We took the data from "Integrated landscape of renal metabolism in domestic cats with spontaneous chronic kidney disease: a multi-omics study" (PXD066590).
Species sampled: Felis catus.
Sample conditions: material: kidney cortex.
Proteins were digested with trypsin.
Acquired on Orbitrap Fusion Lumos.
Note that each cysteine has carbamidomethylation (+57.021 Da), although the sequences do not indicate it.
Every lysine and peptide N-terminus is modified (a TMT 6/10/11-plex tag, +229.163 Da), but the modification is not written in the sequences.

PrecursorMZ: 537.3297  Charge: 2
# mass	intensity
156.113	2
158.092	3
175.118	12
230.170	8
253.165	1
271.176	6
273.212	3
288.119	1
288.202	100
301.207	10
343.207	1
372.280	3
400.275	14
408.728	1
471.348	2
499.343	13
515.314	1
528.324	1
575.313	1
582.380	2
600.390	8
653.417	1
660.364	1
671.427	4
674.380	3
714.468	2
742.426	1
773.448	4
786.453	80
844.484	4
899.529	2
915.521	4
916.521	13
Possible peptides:
1. AVVTADLR, almost certain, 99%
Monoisotopic mass: 1072.6443 Da; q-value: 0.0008; Protein: Electron transfer flavoprotein subunit beta (Etfb, M3VZA6); Position in protein: 179-186; Peptide ends: one end was not made by the enzyme; Order not fixed by the main ion series: none
Fragment annotation:
158.092 y1-NH3
175.118 y1
230.170 whole tag
271.176 y2-NH3
273.212 a1
288.119 int. TAD
288.202 y2
301.207 b1
372.280 a2
400.275 b2
471.348 a3
499.343 b3
528.324 precursor-H2O++
575.313 y5
582.380 b4-H2O
600.390 b4
653.417 b5-H2O
671.427 b5
674.380 y6
773.448 y7
786.453 b6
899.529 b7